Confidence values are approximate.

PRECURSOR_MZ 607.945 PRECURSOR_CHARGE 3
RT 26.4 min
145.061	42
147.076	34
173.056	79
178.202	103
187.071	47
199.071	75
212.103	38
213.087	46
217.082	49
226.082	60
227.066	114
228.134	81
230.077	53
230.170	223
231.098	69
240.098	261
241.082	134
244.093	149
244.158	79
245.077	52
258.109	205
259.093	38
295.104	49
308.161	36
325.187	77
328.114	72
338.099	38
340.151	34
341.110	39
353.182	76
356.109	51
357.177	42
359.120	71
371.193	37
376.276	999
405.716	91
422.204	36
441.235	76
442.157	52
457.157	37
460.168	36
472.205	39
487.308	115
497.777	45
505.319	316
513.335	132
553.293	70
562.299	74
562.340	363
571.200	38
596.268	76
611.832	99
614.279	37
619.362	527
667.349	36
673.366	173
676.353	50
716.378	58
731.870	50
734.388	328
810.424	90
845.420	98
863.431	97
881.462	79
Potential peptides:
1) EQINEDTEEDGGEK[TMT6plex] [confident]
PTMs: a TMT 6/10/11-plex tag on K14
Calculated monoisotopic mass: 1820.8115 Da
Protein match: High mobility group nucleosome-binding domain-containing protein 5 (Hmgn5, Q9JL35)
Taxon: Mus musculus
Measured neutral mass: 1820.813 Da
Residues whose order the peaks leave open: E1-Q2, N4-E5, D6-E8
Peak annotations: 376.276 y1 | 619.362 y4 | 562.340 y3 | 734.388 y5 | 505.319 y2 | 240.098 b2-H2O | 230.170 intact tag | 258.109 b2 | 244.093 internal-NE | 241.082 b2-NH3 | 487.308 y2-H2O | 227.066 internal-ED-H2O | 845.420 y6-H2O | 863.431 y6 | 228.134 internal-IN | 244.158 y2-H2O²⁺ | 173.056 internal-DG | 353.182 b3-H2O | 596.268 b5-H2O | 199.071 internal-DT-H2O | 359.120 internal-NED | 231.098 internal-TE | 226.082 internal-NE-H2O | 716.378 y5-H2O | 230.077 internal-DGG | 245.077 internal-ED | 217.082 internal-DT | 187.071 internal-GE | 213.087 internal-TE-H2O | 357.177 internal-INE | 145.061 internal-DG-CO | 341.110 internal-NED-H2O | 472.205 internal-INED | 259.093 internal-EE | 371.193 b3 | 614.279 b5 | 460.168 internal-NEDT

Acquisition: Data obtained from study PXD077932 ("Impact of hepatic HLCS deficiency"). Material from Mus musculus was analysed. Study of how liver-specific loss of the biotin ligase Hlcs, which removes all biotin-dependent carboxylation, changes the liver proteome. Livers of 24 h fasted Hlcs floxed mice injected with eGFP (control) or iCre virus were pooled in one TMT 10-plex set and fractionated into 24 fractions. Sample details: run type: fraction series; material: liver; genotype: Hlcs floxed; time: 24 h fasted; tmt mix: eGFP-injected control and iCre-injected Hlcs liver knockout; fraction: 14. Digest: trypsin. MS/MS on Orbitrap Fusion Lumos, fragmentation by HCD.